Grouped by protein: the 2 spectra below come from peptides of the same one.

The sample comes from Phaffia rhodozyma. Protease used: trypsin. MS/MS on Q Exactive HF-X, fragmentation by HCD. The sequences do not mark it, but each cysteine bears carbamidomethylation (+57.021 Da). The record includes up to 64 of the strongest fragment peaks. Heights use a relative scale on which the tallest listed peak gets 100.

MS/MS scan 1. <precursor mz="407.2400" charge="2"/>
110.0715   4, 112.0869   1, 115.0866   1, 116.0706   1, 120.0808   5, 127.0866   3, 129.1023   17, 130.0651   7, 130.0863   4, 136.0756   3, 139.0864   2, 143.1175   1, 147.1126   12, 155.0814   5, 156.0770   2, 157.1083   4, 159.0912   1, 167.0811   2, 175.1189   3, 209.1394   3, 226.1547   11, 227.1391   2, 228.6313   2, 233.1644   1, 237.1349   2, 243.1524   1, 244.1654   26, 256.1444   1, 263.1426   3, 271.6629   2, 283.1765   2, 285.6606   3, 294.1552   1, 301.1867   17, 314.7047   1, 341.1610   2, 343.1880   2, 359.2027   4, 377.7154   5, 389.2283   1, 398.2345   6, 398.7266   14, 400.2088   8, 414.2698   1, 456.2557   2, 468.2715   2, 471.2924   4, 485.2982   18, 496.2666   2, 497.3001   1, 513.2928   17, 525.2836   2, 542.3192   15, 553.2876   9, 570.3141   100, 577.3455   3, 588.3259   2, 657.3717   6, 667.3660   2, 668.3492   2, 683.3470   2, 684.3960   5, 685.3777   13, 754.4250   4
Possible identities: {"RWGLGPK": "99%"}
Labelled peaks:
147.1126  y1
244.1654  y2
301.1867  y3
414.2698  y4
471.2924  y5
657.3717  y6
343.1880  b2
400.2088  b3
513.2928  b4
570.3141  b5
285.6606  b5(2+)
667.3660  b6
129.1023  y1-18
130.0863  y1-17
226.1547  y2-18
227.1391  y2-17
283.1765  y3-18
496.2666  b4-17
553.2876  b5-17
485.2982  a4
542.3192  a5
398.2345  prec-18(2+)
398.7266  prec-17(2+)
127.0866  GP-28 internal
155.0814  GP internal
112.0869  immonium R-17
159.0912  immonium W

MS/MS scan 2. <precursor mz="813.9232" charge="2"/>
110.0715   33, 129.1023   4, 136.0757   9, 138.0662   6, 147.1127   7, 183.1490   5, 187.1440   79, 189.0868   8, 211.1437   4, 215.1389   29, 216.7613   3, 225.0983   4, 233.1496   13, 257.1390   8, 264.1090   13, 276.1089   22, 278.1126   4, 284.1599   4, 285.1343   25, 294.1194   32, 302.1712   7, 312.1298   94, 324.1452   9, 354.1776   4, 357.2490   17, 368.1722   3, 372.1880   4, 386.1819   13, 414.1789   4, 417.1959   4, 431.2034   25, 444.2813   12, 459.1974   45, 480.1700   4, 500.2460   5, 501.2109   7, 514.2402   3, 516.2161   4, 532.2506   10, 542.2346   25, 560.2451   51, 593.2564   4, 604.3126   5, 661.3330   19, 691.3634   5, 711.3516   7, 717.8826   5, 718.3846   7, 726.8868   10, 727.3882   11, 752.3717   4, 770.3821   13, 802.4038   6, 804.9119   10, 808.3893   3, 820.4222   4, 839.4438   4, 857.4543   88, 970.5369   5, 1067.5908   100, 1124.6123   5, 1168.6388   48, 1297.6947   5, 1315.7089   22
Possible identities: {"SSHFTPIPVGCSPLK": "99%"}
Labelled peaks:
147.1127  y1
357.2490  y3
444.2813  y4
604.3126  y5
661.3330  y6
857.4543  y8
970.5369  y9
1067.5908  y10
1168.6388  y11
1315.7089  y12
726.8868  y13(2+)
312.1298  b3
459.1974  b4
560.2451  b5
770.3821  b7
129.1023  y1-18
372.1880  y7-17(2+)
839.4438  y8-18
1297.6947  y12-18
717.8826  y13-18(2+)
294.1194  b3-18
542.2346  b5-18
752.3717  b7-18
431.2034  a4
532.2506  a5
804.9119  prec-18(2+)
183.1490  PI-28 internal
211.1437  PI internal
225.0983  SH internal
257.1390  HF-28 internal
285.1343  HF internal
368.1722  HFT-18 internal
386.1819  HFT internal
414.1789  PVGC internal
501.2109  PVGCS internal
110.0715  immonium H
718.3846  y13-18(2+) 13C
727.3882  y13(2+) 13C

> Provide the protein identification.
H/ACA ribonucleoprotein complex subunit CBF5 (A0A0F7SG67).

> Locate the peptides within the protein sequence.
SSHFTPIPVGCSPLK (49-63), RWGLGPK (362-368).

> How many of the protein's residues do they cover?
22 out of 478 residues (5%).